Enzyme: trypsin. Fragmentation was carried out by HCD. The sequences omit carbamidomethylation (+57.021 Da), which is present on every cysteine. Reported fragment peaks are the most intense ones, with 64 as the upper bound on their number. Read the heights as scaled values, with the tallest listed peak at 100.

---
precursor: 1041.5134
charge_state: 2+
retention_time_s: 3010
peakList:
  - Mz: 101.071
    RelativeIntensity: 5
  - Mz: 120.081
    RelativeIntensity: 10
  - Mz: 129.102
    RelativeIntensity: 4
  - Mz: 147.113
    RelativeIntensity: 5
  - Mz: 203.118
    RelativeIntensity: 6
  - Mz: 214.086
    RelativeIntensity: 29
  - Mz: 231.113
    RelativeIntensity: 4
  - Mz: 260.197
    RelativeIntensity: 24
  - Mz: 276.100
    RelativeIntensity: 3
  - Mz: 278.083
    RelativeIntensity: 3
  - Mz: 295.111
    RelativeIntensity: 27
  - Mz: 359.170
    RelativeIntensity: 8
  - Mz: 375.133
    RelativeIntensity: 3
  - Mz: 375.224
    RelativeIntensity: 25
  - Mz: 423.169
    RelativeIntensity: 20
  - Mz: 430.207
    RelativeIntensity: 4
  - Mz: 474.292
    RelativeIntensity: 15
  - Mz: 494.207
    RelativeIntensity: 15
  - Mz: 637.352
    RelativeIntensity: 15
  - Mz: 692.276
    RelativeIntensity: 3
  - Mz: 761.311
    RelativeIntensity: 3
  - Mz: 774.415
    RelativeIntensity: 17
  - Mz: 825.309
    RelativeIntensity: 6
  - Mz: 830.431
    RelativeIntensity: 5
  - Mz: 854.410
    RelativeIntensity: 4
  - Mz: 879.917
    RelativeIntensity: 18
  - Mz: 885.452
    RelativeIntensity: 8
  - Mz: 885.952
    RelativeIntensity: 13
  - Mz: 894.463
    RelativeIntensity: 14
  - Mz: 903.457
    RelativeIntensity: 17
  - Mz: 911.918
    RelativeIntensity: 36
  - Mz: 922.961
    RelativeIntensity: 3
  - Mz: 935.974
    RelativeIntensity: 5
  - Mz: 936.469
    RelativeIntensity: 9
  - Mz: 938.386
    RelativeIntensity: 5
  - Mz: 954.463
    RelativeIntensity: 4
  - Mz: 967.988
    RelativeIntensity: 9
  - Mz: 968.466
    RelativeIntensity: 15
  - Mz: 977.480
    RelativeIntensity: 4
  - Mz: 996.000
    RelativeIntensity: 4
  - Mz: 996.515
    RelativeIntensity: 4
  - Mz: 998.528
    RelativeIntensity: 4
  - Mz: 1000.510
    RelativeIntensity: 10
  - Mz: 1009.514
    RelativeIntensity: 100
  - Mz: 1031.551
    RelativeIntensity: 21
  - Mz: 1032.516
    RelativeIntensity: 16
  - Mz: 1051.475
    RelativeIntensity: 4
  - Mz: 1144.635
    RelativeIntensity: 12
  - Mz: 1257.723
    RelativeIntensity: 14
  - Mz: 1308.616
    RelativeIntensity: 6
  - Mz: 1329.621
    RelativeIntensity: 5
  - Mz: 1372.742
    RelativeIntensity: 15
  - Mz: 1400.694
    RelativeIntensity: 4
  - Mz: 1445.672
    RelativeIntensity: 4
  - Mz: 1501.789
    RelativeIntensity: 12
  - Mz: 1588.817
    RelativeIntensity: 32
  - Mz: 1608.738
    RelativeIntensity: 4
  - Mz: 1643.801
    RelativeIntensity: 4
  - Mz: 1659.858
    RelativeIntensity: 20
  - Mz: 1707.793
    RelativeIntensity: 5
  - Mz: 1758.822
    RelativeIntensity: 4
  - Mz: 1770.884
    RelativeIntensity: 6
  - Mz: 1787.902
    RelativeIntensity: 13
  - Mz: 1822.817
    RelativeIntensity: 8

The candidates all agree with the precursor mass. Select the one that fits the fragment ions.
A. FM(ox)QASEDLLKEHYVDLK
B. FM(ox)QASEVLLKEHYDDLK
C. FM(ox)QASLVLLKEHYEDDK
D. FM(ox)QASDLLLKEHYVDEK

Option A. Matched b and y ions by option: 32 for A, 20 for B, 12 for C and 13 for D.

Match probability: 99%
Fragment matches: 101.07 immonium Q | 120.08 immonium F | 129.10 y1-H2O | 147.11 y1 | 231.11 b2-CH4SO | 260.20 y2 | 276.10 M(ox)Q internal | 295.11 b2 | 359.17 b3-CH4SO | 375.22 y3 | 423.17 b3 | 430.21 b4-CH4SO | 474.29 y4 | 494.21 b4 | 637.35 y5 | 692.28 b6-H2O | 761.31 b7-CH4SO | 774.42 y6 | 825.31 b7 | 830.43 y14²⁺ | 854.41 b14²⁺ | 885.45 y7-H2O | 885.95 y15-NH3²⁺ | 894.46 y15²⁺ | 903.46 y7 | 911.92 b15²⁺ | 935.97 y16-CH4SO²⁺ | 936.47 y16-CH4SO²⁺+i | 938.39 b8 | 967.99 y16²⁺ | 968.47 b16²⁺ | 1009.51 precursor-CH4SO²⁺ | 1031.55 y8 | 1032.52 precursor-H2O²⁺ | 1051.48 b9 | 1144.64 y9 | 1257.72 y10 | 1308.62 b11 | 1372.74 y11 | 1445.67 b12 | 1501.79 y12 | 1588.82 y13 | 1608.74 b13 | 1643.80 b14-CH4SO | 1659.86 y14 | 1707.79 b14 | 1758.82 b15-CH4SO | 1770.88 y15-NH3 | 1787.90 y15 | 1822.82 b15